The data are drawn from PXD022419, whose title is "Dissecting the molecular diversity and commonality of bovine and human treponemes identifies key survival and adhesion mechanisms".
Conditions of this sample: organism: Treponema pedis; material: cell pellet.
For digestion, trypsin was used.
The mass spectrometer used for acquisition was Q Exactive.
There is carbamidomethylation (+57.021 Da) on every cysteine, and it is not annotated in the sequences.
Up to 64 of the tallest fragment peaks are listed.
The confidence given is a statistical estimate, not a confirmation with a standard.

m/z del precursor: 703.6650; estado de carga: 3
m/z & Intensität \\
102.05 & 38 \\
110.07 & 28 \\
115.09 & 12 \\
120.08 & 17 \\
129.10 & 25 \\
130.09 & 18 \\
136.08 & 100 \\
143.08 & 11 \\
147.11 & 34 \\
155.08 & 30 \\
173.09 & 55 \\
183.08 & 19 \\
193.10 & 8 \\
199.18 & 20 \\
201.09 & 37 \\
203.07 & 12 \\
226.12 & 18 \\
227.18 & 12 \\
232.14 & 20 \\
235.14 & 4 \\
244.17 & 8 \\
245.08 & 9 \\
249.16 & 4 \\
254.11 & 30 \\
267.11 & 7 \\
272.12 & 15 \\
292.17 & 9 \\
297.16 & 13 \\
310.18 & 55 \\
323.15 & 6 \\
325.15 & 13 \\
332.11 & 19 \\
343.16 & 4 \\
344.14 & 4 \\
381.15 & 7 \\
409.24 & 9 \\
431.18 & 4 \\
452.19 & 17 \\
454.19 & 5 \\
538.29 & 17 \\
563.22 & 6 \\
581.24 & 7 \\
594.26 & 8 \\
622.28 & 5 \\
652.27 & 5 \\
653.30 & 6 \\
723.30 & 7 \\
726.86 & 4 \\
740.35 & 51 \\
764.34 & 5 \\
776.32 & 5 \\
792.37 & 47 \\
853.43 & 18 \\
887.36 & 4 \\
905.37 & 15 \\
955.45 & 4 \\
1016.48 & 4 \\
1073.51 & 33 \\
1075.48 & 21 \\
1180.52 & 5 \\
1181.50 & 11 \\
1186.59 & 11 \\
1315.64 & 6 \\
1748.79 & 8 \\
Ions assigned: y1 +K = 147.11, y2 +Y = 310.18, y3 +V = 409.24, y4 +E = 538.29, y6 +SD = 740.35, y7 +L = 853.43, y9 +GY = 1073.51, y10 +L = 1186.59, y11 +E = 1315.64, y12++ +H = 726.86, b2 +EA = 201.09, b3 +A = 272.12, b4 +A = 343.16, y1-H2O = 129.10, y1-NH3 = 130.09, y2-H2O = 292.17, b2-H2O = 183.08, b3-H2O = 254.11, b4-H2O = 325.15, b5-H2O = 454.19, b8-H2O = 776.32, b9-H2O = 905.37, b11-H2O = 1075.48, a1 = 102.05, a2 = 173.09, int. AA-CO = 115.09, int. AA = 143.08, int. SD = 203.07, int. DE = 245.08, int. HE = 267.11, int. ANH = 323.15, int. SDE = 332.11, int. DEV = 344.14, int. NHE = 381.15, int. EANH = 452.19, immonium H = 110.07, immonium Y = 136.08
Assignment: EAAAEANHELGYLSDEVYK [99%]
PTMs: none | Chemical formula: C92H137N23O34 | Calculated monoisotopic mass: 2107.9698 Da | Precursor error: +1.6 ppm | Intensity explained: 73% | Bonds covered: 13 of 18 | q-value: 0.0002 | Measured neutral mass: 2107.973 Da | Order taken from the database: E1-A2, E5-N7, G11-Y12, S14-D15